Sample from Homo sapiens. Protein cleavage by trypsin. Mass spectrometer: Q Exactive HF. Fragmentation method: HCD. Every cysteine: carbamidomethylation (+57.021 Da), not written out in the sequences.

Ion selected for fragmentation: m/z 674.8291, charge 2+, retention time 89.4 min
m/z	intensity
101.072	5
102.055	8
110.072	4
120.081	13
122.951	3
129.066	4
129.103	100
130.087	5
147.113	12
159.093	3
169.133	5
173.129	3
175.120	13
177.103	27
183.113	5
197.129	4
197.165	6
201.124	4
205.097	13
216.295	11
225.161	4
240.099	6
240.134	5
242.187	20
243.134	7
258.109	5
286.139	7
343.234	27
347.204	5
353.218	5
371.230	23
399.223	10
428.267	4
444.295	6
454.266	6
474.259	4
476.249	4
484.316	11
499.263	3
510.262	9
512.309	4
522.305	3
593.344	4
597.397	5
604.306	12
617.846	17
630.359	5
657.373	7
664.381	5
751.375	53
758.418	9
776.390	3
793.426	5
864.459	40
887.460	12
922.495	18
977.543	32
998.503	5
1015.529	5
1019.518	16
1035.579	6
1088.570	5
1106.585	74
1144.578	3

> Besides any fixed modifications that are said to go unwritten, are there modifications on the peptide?
Nope.

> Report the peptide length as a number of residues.
11 residues long.

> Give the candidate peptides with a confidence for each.
GFEQETWQPVK, almost certain

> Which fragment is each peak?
{"101.072": "imm(Q)", "102.055": "imm(E)", "120.081": "imm(F)", "129.103": "y1-H2O", "130.087": "y1-NH3", "147.113": "y1", "159.093": "imm(W)", "177.103": "a2", "205.097": "b2", "343.234": "y3", "454.266": "y4-NH3", "499.263": "y8-H2O²⁺", "657.373": "y5", "758.418": "y6", "887.460": "y7", "998.503": "y8-NH3", "1015.529": "y8", "1144.578": "y9"}